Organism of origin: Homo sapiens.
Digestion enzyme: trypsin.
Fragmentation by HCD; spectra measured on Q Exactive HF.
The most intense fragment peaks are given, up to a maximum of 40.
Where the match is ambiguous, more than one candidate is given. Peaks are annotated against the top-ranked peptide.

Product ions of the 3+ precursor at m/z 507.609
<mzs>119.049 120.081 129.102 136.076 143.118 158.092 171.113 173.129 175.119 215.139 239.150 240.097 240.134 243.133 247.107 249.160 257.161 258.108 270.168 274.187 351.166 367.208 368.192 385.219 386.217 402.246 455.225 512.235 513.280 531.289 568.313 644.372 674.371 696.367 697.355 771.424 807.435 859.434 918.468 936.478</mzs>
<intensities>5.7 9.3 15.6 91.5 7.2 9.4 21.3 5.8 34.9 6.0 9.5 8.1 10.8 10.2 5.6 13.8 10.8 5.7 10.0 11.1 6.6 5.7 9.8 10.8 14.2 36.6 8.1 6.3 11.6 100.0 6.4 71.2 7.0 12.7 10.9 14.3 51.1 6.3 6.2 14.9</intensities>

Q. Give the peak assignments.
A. 175.119 y1 +R, 274.187 y2 +V, 402.246 y3 +Q, 531.289 y4 +E, 644.372 y5 +L, 807.435 y6 +Y, 936.478 y7 +E, 257.161 b2 +QK, 385.219 b3 +Q, 158.092 y1-NH3, 513.280 y4-H2O, 918.468 y7-H2O, 239.150 b2-H2O, 240.134 b2-NH3, 120.081 b2-H2O++, 367.208 b3-H2O, 368.192 b3-NH3, 455.225 b4-NH3, 568.313 b5-NH3, 696.367 b6-H2O, 697.355 b6-NH3, 859.434 b7-H2O, 215.139 int(LE-CO), 240.097 int(EQ-H2O), 243.133 int(LE), 258.108 int(EQ), 136.076 imm(Y)

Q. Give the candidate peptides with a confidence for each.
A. QKQSLEYLEQVR
Match confidence: 99%

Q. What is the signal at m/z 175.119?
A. Identity of m/z 175.119: y1 - the last residue (R), charge 1+.

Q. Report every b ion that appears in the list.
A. b2 and b3.

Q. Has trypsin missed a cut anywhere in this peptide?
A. The sequence shows 1: after K2.